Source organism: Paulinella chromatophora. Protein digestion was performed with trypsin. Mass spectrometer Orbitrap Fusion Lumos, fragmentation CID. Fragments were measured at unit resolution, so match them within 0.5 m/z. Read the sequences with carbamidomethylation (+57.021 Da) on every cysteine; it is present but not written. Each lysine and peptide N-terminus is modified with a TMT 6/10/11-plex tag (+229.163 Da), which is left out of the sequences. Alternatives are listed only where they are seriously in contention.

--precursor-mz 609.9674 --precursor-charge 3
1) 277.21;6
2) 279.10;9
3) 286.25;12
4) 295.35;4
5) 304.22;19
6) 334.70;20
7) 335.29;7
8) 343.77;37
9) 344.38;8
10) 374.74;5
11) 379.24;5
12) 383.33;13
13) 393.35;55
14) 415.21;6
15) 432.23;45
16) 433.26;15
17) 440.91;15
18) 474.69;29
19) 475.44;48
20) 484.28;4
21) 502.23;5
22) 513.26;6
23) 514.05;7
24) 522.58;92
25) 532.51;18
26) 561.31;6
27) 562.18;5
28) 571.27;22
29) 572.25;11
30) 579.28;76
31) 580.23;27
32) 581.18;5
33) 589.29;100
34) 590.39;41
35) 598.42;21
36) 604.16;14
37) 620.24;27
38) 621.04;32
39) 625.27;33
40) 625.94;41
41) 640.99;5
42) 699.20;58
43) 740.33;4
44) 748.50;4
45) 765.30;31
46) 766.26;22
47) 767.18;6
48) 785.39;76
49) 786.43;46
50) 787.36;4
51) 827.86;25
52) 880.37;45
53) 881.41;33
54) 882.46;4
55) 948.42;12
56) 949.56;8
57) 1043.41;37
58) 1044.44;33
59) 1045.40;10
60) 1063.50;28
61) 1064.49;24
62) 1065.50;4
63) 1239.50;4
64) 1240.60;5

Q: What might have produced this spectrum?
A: ANSSPVYDWFQER (0.99)

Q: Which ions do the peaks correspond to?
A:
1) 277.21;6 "?"
2) 279.10;9 "?"
3) 286.25;12 "?"
4) 295.35;4 "?"
5) 304.22;19 "y2"
6) 334.70;20 "?"
7) 335.29;7 "?"
8) 343.77;37 "?"
9) 344.38;8 "?"
10) 374.74;5 "?"
11) 379.24;5 "?"
12) 383.33;13 "y5(2+)"
13) 393.35;55 "b6(2+)"
14) 415.21;6 "?"
15) 432.23;45 "y3"
16) 433.26;15 "y3+i"
17) 440.91;15 "y6(2+)"
18) 474.69;29 "b7(2+)"
19) 475.44;48 "?"
20) 484.28;4 "b3-H2O"
21) 502.23;5 "b3"
22) 513.26;6 "y7-H2O(2+)"
23) 514.05;7 "?"
24) 522.58;92 "y7(2+)"
25) 532.51;18 "b8(2+)"
26) 561.31;6 "?"
27) 562.18;5 "?"
28) 571.27;22 "b4-H2O"
29) 572.25;11 "?"
30) 579.28;76 "y4"
31) 580.23;27 "y4+i"
32) 581.18;5 "?"
33) 589.29;100 "b4"
34) 590.39;41 "b4+i"
35) 598.42;21 "?"
36) 604.16;14 "prec-H2O(3+)"
37) 620.24;27 "y9(2+)"
38) 621.04;32 "?"
39) 625.27;33 "b9(2+)"
40) 625.94;41 "?"
41) 640.99;5 "?"
42) 699.20;58 "b10(2+)"
43) 740.33;4 "?"
44) 748.50;4 "?"
45) 765.30;31 "y5"
46) 766.26;22 "?"
47) 767.18;6 "?"
48) 785.39;76 "b6"
49) 786.43;46 "b6+i"
50) 787.36;4 "?"
51) 827.86;25 "b12(2+)"
52) 880.37;45 "y6"
53) 881.41;33 "?"
54) 882.46;4 "?"
55) 948.42;12 "b7"
56) 949.56;8 "b7+i"
57) 1043.41;37 "y7"
58) 1044.44;33 "?"
59) 1045.40;10 "?"
60) 1063.50;28 "b8"
61) 1064.49;24 "b8+i"
62) 1065.50;4 "?"
63) 1239.50;4 "y9"
64) 1240.60;5 "?"

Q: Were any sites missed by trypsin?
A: Missed sites: 0.